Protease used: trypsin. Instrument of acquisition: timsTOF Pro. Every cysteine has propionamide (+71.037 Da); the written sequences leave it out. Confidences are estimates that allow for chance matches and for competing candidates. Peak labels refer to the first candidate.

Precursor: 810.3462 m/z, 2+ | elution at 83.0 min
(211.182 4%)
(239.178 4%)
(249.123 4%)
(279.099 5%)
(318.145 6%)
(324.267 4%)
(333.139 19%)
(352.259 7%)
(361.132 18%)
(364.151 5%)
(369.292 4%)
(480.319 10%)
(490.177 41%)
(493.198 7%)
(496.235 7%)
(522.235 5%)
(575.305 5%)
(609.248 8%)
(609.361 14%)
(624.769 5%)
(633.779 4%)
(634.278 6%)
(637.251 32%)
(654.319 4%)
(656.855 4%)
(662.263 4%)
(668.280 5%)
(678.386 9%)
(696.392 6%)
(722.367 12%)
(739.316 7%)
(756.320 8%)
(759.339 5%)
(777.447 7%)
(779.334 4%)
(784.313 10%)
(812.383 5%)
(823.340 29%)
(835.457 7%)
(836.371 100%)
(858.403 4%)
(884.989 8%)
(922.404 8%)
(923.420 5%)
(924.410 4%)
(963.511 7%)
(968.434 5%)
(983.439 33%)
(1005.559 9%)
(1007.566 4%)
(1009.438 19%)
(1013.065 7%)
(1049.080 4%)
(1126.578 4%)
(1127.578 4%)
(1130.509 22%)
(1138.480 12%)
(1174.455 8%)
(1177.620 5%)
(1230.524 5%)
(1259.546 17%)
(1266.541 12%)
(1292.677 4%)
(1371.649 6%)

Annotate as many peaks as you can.
m/z 496.24: y(3) +CFR
m/z 668.28: y(5) +GD
m/z 739.32: y(6) +A
m/z 836.37: y(7) +P
m/z 983.44: y(8) +F
m/z 1130.51: y(9) +F
m/z 1259.55: y(10) +E
m/z 361.13: b(2) +CW
m/z 490.18: b(3) +E
m/z 637.25: b(4) +F
m/z 784.31: b(5) +F
m/z 1009.44: b(8) +PAG
m/z 333.14: a(2)
m/z 609.25: a(4)
m/z 756.32: a(5)
m/z 662.26: internal PAGDCF

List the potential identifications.
CWEFFPAGDCFR
Reliability: firm, 99%

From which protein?
Ryanodine receptor 2 (RYR2, Q92736), residues 4948 to 4959.

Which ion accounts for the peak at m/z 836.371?
mz=836.371; ion=y(7); description=the last 7 residues (PAGDCFR), charge 1+

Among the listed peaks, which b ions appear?
b2, b3, b4, b5 and b8.

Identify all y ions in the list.
y3, y5, y6, y7, y8, y9 and y10.